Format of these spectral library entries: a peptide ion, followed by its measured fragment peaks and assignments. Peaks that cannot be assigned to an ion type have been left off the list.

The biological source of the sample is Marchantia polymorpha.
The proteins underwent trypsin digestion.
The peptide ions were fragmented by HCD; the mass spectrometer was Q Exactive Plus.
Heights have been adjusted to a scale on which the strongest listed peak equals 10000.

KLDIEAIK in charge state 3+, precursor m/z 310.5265
```
101.1077 Th, 741 = a1+
102.0552 Th, 6901 = imm(E)
129.1021 Th, 5757 = y1-H2O+
130.0860 Th, 5693 = y1-NH3+
147.1125 Th, 10000 = y1+
166.1204 Th, 297 = y3++
214.1911 Th, 365 = a2+
224.1750 Th, 710 = b2-H2O+
225.1592 Th, 596 = b2-NH3+
242.1853 Th, 958 = b2+
260.1962 Th, 2789 = y2+
329.2160 Th, 335 = a3+
331.2331 Th, 3443 = y3+
339.2014 Th, 1443 = b3-H2O+
340.1849 Th, 953 = b3-NH3+
357.2122 Th, 5433 = b3+
460.2747 Th, 1474 = y4+
470.2968 Th, 2562 = b4+
```
Probability correct: 99%

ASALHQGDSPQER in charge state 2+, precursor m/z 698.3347
```
110.0714 Th, 5386 = imm(H)
175.1184 Th, 3826 = y1+
212.1028 Th, 3389 = b3-H2O+
230.1144 Th, 2381 = b3+
266.1246 Th, 2727 = HQ internal
452.2630 Th, 3008 = a5+
480.2535 Th, 5749 = b5+
527.2357 Th, 8258 = y9++
608.3124 Th, 2824 = b6+
616.3071 Th, 7243 = y5+
689.3187 Th, 3881 = parent-H2O++
689.8153 Th, 4720 = parent-NH3++
788.3477 Th, 7831 = y7+
916.4113 Th, 10000 = y8+
1053.4624 Th, 6489 = y9+
```
Probability correct: 99%